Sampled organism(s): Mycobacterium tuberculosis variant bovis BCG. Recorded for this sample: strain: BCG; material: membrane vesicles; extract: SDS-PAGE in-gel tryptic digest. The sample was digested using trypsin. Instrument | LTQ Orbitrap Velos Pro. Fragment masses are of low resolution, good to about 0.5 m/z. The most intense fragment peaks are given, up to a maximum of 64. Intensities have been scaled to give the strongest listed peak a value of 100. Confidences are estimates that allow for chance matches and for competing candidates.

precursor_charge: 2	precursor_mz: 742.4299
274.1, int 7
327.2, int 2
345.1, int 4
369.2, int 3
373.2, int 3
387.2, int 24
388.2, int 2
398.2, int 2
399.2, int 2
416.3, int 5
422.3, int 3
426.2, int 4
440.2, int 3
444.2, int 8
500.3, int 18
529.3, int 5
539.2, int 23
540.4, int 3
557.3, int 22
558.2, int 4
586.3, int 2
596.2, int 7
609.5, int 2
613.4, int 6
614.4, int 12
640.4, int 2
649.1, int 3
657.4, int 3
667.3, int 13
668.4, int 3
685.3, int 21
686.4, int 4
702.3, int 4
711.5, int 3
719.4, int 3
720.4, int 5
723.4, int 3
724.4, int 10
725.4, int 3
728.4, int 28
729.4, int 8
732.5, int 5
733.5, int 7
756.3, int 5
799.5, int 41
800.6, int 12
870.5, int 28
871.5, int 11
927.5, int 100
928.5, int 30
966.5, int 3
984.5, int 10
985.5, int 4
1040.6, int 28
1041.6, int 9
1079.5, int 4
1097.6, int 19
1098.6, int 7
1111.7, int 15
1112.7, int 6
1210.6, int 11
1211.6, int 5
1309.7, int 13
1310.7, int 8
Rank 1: GTDVALGAADIILVR - moderate; alternatively GTDVAIGAADIILVR - very weak
Matched peaks under the best match: y9 = 927.5 | y7 = 799.5 | y9 iso1 = 928.5 | y10 = 1040.6 | y6 = 728.4 | y8 = 870.5 | y3 = 387.2 | b6-18 = 539.2 | b6 = 557.3 | b8 = 685.3 | b12 = 1097.6 | y4 = 500.3 | y11 = 1111.7 | b14 = 1309.7 | b8-18 = 667.3 | y7 iso1 = 800.6 | b7 = 614.4 | b13 or y12 = 1210.6 | b11 = 984.5 | y10 iso1 = 1041.6 | b5 = 444.2 | b14 iso1 = 1310.7 | y6 iso1 = 729.4 | b12 iso1 = 1098.6 | precursor-18(2+) = 733.5 | b7-18 = 596.2 | y5 = 613.4 | y11 iso1 = 1112.7 | a6 = 529.3 | b9 = 756.3 | a5 = 416.3 | b11 iso1 = 985.5 | b12-18 = 1079.5 | b6 iso1 = 558.2 | b5-18 = 426.2 | b8 iso1 = 686.4 | a4 = 345.1 | b6-18 iso1 = 540.4 | b11-18 = 966.5 | b4 = 373.2 | a8 = 657.4 | b8-18 iso1 = 668.4 | y6-17 = 711.5 | y3-18 = 369.2 | y3 iso1 = 388.2 | a7 = 586.3